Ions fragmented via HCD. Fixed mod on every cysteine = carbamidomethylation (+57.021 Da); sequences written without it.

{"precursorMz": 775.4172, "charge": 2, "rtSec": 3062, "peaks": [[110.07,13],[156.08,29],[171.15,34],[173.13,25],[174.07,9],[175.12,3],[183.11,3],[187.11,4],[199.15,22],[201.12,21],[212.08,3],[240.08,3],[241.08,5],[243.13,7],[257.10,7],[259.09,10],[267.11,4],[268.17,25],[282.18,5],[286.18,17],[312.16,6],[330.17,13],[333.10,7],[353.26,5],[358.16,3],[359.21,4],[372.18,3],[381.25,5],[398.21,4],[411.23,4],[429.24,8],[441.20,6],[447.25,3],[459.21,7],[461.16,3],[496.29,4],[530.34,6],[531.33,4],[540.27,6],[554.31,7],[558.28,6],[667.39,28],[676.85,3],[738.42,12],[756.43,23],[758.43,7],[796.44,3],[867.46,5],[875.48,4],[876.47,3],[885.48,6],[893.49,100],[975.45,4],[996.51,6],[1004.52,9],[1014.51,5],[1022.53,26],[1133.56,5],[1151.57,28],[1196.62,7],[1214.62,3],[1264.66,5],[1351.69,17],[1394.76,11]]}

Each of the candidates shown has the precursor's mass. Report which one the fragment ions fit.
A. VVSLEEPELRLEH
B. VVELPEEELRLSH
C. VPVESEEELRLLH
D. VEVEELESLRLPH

VVSLEEPELRLEH, listed as A. Matches among the b and y ions: 14 for A, 4 for B, 2 for C and 2 for D.

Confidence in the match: confident, 99%
Matched peaks: Imm-H 110.07, y1 156.08, a2 171.15, SL-CO internal 173.13, SL-H2O internal 183.11, VS internal 187.11, b2 199.15, SL internal 201.12, EE-H2O internal 241.08, LE internal 243.13, EE internal 259.09, y2-H2O 267.11, b3-H2O 268.17, b3 286.18, SLE-H2O internal 312.16, SLE internal 330.17, LEE internal 372.18, b4-H2O 381.25, y3 398.21, VSLE internal 429.24, y7²⁺ 447.25, SLEE internal 459.21, PELR internal 496.29, y4 554.31, y5 667.39, PELRLE internal 738.42, y6 796.44, y7-H2O 875.48, y7-NH3 876.47, y7 893.49, y8-H2O 1004.52, y8 1022.53, y9-H2O 1133.56, y9 1151.57, y10 1264.66, y11 1351.69, b12 1394.76